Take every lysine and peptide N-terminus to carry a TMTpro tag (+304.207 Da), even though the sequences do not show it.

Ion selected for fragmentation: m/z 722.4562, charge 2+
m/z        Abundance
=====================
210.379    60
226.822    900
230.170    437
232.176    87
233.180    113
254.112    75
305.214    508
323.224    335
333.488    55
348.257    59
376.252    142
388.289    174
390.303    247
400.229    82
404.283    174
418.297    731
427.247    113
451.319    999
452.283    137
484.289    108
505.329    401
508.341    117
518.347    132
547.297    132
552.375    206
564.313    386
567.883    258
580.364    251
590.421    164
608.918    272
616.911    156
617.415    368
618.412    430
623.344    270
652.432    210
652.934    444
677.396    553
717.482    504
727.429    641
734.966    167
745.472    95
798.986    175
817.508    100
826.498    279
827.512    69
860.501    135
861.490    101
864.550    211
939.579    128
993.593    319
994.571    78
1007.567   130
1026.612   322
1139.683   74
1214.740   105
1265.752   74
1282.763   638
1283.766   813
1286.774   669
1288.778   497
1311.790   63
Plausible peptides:
  LSLVFEK [99%]
Mods: only the fixed ones
Formula: C56[13C]14H116N10[15N]4O17
Error: -1.1 ppm
Bonds covered: 6 of 6
Source protein: Transcription-repair-coupling factor (mfd, Q6MGN1)
Residues: 424-430
Organism: Bdellovibrio bacteriovorus
Measured neutral mass: 1442.898 Da
Interpreted peaks:
* 451.319 = y1
* 580.364 = y2
* 727.429 = y3
* 826.498 = y4
* 939.579 = y5
* 1026.612 = y6
* 418.297 = b1
* 505.329 = b2
* 618.412 = b3
* 717.482 = b4
* 864.550 = b5
* 993.593 = b6
* 390.303 = a1
* 590.421 = a3
* 305.214 = whole tag

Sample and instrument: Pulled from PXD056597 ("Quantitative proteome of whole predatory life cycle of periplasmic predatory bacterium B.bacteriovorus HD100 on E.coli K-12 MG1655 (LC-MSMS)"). The specimen is from Bdellovibrio bacteriovorus HD100. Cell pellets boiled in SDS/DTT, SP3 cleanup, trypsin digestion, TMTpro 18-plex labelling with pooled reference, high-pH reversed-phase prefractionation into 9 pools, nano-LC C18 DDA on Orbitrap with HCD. The sample: strain: HD100 and K-12 MG1655; material: cell pellet; genotype: wild type; medium: Ca/HEPES buffer. Proteins were proteolysed with trypsin. MS used: Orbitrap Fusion Lumos.